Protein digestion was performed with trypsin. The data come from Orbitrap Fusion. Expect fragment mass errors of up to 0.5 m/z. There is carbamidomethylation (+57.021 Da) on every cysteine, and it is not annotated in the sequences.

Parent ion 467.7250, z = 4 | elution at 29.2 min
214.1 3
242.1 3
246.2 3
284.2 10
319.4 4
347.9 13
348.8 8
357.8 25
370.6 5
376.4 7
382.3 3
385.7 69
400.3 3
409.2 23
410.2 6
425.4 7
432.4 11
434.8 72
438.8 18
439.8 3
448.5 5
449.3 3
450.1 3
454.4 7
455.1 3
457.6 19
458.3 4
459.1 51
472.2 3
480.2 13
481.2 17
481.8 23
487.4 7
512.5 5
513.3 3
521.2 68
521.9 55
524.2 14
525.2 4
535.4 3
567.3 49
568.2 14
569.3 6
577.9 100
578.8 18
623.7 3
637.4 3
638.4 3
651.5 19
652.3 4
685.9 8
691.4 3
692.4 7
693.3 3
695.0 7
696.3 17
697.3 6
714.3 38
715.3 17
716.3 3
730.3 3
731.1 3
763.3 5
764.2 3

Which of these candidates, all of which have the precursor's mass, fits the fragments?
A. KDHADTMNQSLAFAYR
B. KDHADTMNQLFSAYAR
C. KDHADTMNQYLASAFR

Candidate B, KDHADTMNQLFSAYAR.

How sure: near certain
Peak annotations:
246.2,y2
284.2,b5++ or y5++
347.9,b9+++
357.8,y6++
385.7,b10+++
409.2,y3
410.2,y3 M+1
434.8,b11+++
457.6,b8++ or b12-H2O+++
480.2,y4
521.2,b9++
535.4,y9++
567.3,y5 or b5
577.9,b10++
651.5,y11++ or b11++
685.9,b12-H2O++
696.3,y6-H2O
714.3,y6
715.3,y6 M+1